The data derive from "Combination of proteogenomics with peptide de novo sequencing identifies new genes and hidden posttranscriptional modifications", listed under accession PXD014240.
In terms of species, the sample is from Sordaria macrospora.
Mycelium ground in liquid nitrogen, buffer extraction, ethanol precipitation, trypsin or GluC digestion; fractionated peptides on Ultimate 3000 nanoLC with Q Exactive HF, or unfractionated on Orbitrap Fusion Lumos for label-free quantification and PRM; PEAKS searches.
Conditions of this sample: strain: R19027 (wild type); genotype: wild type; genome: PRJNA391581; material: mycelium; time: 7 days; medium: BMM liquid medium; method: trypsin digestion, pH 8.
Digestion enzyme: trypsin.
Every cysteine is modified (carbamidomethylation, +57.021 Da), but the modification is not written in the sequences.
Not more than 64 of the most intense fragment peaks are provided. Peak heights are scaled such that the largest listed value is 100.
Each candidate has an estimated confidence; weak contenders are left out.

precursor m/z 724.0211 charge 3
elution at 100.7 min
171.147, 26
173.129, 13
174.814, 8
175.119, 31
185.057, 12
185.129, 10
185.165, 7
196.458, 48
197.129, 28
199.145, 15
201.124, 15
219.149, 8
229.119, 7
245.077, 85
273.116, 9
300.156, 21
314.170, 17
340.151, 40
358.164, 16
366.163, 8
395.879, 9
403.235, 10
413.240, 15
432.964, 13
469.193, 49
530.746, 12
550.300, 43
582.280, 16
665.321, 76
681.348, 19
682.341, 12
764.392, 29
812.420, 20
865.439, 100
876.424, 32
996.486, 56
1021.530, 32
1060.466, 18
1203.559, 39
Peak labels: 175.119 = y1 +R | 403.235 = y3 +LD | 550.300 = y4 +F | 665.321 = y5 +D | 764.392 = y6 +V | 865.439 = y7 +T | 1021.530 = y9 +GV | 199.145 = b2 +VV | 273.116 = y2-NH3 | 171.147 = a2
Sequence: VVGLDSMANDFGVTVDFLDR
P(correct): 90%
PTMs: none
Theoretical neutral mass: 2169.0412 Da
Share of listed intensity explained: 36%
Backbone bonds with an ion: 8 of 19
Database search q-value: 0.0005
Protein match: PCI domain-containing protein (SMACR_06143, A0A8S8ZEF2)
Position in protein: 408-427
Organism: Sordaria macrospora
Neutral mass: 2169.041 Da
Stretches of unproven order: G3-F11, G12-V13, L18-D19